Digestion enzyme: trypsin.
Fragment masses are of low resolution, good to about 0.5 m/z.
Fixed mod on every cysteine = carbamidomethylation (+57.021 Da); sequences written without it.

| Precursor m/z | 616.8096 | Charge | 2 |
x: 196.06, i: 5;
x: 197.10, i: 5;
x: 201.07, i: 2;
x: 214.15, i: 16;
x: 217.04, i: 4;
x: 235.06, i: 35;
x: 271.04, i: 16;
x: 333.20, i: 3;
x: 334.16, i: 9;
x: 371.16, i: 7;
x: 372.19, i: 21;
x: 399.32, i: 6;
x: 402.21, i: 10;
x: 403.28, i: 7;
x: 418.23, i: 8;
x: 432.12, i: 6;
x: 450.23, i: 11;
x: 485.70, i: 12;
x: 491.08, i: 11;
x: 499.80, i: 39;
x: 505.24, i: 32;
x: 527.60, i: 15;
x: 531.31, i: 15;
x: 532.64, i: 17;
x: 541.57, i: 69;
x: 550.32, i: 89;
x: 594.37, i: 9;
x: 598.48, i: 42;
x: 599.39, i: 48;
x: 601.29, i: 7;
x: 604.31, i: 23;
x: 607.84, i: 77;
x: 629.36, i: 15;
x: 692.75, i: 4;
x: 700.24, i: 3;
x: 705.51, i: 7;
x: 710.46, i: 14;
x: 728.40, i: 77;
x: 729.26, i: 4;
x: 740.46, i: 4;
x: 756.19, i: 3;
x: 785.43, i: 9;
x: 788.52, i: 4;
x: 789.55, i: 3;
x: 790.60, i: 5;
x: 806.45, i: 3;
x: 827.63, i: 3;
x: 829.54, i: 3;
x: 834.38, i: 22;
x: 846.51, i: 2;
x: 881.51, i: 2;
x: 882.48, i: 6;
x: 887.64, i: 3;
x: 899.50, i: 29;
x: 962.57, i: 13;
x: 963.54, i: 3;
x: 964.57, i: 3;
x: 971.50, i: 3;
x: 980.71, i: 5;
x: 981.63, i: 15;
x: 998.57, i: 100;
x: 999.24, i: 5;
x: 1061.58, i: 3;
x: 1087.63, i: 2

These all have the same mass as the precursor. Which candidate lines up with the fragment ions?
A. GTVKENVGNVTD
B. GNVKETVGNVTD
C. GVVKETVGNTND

(B)
Matched b and y fragment ions: 12 for A, 19 for B and 1 for C.

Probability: 99%
Identified fragments:
- 998.57: b10
- 550.32: b11++
- 607.84: p-H2O++
- 728.40: b7
- 499.80: b10++
- 235.06: y2
- 505.24: y5
- 899.50: b9
- 604.31: y6
- 834.38: y8
- 271.04: b3
- 629.36: b6
- 531.31: y10++
- 710.46: b7-H2O
- 962.57: y9
- 450.23: b9++
- 785.43: b8
- 334.16: y3
- 371.16: a4
- 399.32: b4
- 882.48: b9-NH3
- 217.04: y2-H2O
- 729.26: b7 M+1
- 1061.58: y10
- 963.54: y9 M+1
- 881.51: b9-H2O